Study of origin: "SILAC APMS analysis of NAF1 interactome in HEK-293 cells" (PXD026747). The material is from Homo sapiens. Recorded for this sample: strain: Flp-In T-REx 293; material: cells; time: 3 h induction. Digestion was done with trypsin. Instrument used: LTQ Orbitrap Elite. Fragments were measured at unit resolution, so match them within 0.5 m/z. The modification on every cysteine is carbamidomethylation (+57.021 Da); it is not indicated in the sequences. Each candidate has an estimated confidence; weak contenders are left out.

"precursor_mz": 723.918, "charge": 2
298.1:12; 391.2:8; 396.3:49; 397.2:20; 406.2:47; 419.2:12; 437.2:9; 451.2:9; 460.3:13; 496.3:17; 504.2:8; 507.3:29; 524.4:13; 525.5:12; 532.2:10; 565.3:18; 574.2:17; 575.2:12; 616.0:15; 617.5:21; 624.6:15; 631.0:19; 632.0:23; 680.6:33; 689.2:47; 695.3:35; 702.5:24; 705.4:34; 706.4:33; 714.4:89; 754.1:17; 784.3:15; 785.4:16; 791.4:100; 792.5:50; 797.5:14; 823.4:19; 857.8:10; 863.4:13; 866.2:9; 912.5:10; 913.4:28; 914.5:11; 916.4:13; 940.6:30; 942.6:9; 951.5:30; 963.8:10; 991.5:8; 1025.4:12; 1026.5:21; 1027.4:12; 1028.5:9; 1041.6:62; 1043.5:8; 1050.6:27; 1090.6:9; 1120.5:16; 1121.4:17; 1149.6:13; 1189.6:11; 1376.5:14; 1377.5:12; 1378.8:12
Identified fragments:
791.4: b8-18
714.4: precursor-18^2+
1041.6: b10
792.5: b8-18 M+1
406.2: y4
695.3: y7
940.6: b9
951.5: y9
507.3: y5
1050.6: y10
632.0: y12^2+
823.4: y8
496.3: b5
1149.6: y11
298.1: b3
912.5: a9
Best match: ALIVVQQGMTPSAK[Label:2H(4)] - 99%
Modified residues: a SILAC label on K14
Chemical formula: C63H107[2H]4N17O19S
Share of listed intensity explained: 43%
Protein's organism: Homo sapiens
Neutral mass: 1445.821 Da